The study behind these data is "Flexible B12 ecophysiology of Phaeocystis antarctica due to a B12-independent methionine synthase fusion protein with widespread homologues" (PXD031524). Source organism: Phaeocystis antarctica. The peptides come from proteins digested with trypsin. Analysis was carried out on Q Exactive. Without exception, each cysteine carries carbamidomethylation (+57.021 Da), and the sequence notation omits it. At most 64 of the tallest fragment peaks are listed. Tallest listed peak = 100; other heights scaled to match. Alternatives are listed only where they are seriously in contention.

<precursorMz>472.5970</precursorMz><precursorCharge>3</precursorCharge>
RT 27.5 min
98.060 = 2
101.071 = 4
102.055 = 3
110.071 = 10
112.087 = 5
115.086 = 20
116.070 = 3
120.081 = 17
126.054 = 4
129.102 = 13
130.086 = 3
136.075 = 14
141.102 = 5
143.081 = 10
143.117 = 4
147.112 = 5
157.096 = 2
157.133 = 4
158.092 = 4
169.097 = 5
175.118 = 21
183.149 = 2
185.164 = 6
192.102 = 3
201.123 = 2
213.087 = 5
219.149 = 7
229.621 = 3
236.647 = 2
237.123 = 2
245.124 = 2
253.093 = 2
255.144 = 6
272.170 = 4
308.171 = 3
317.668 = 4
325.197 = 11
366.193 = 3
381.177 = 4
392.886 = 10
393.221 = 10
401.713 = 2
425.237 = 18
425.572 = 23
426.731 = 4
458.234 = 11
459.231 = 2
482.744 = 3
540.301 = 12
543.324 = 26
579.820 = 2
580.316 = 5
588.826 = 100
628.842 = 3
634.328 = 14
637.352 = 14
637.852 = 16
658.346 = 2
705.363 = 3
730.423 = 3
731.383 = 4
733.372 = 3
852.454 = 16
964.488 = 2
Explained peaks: 112.087 = immonium R-NH3 | 115.086 = a2 | 141.102 = int. AP-CO | 143.081 = b2 | 158.092 = y1-NH3 | 169.097 = int. AP | 175.118 = y1 | 201.123 = int. LS | 213.087 = int. PD | 236.647 = y4^2 | 245.124 = y2-NH3 | 325.197 = int. PAR | 381.177 = int. PPDA | 392.886 = y11^3 | 393.221 = y11^3 isotope | 425.237 = y12^3 | 425.572 = y12^3 isotope | 426.731 = y8^2 | 540.301 = y10^2 | 543.324 = y5 | 579.820 = y11-H2O^2 | 580.316 = y11-NH3^2 | 588.826 = y11^2 | 628.842 = y12-NH3^2 | 634.328 = int. PARPPD | 637.352 = y12^2 | 637.852 = y12^2 isotope | 658.346 = y6 | 852.454 = y8
Rank 1: AAPPARPPDAPLSR
Estimated confidence: confident
PTMs: none; Formula: C62H102N20O18; Precursor mass error: +0.8 ppm; Bonds covered: 8 of 13; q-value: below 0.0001; Protein match: Uncharacterized protein (PANT1444_LOCUS18882, A0A7S0NDN5); Position in protein: 37-50; Taxon: Phaeocystis antarctica; Precursor neutral mass: 1414.769 Da; Order taken from the database: A5-R6, P11-S13